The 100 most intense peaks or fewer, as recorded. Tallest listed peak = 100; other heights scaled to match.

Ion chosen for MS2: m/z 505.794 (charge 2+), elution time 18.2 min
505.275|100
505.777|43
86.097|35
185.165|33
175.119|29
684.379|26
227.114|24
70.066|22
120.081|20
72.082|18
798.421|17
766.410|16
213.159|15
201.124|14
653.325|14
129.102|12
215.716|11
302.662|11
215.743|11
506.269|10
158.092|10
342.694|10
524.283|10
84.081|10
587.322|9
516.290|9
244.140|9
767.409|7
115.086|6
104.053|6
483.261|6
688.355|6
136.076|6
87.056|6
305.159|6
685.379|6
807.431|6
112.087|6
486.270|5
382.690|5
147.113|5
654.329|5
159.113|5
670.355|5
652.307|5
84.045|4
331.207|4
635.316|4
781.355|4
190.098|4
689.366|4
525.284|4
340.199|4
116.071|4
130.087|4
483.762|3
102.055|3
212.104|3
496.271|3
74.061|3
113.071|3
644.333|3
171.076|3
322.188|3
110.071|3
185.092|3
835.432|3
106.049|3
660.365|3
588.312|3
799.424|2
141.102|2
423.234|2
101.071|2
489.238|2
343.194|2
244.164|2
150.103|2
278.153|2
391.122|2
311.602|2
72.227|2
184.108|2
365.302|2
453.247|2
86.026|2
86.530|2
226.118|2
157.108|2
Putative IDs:
  VINPAGQGVR	probable
Mods: none; Elemental formula: C43H75N15O13; Theoretical neutral mass: 1009.5669 Da; Backbone bonds with an ion: 6 of 9; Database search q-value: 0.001; From protein: Expressed protein (EmuJ_000796500, A0A068Y796); Protein positions: 39-48; Organism: Echinococcus multilocularis; Precursor neutral mass: 1009.573 Da
Annotated peaks: 70.066 [immonium P], 72.082 [immonium V], 84.045 [immonium Q-NH3], 86.097 [immonium L/I], 87.056 [immonium N], 101.071 [immonium Q], 112.087 [immonium R-NH3], 157.108 [y_1-H2O], 158.092 [y_1-NH3], 175.119 [y_1], 184.108 [internal-NP-CO], 185.165 [a_2], 212.104 [internal-NP], 213.159 [b_2], 226.118 [internal-PAG], 331.207 [y_3], 342.694 [y_7²⁺], 343.194 [y_7²⁺ isotope], 516.290 [y_5], 587.322 [y_6], 684.379 [y_7], 685.379 [y_7 isotope], 798.421 [y_8], 799.424 [y_8 isotope]

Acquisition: The sample originates from Echinococcus multilocularis. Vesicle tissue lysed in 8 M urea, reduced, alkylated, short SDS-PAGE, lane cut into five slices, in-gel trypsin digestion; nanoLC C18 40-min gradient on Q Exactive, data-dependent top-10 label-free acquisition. Recorded for this sample: material: metacestode vesicle tissue; method: nanoLC C18, Q Exactive, data-dependent label-free. Peptides were produced with trypsin as the protease. How were the ions fragmented? By HCD.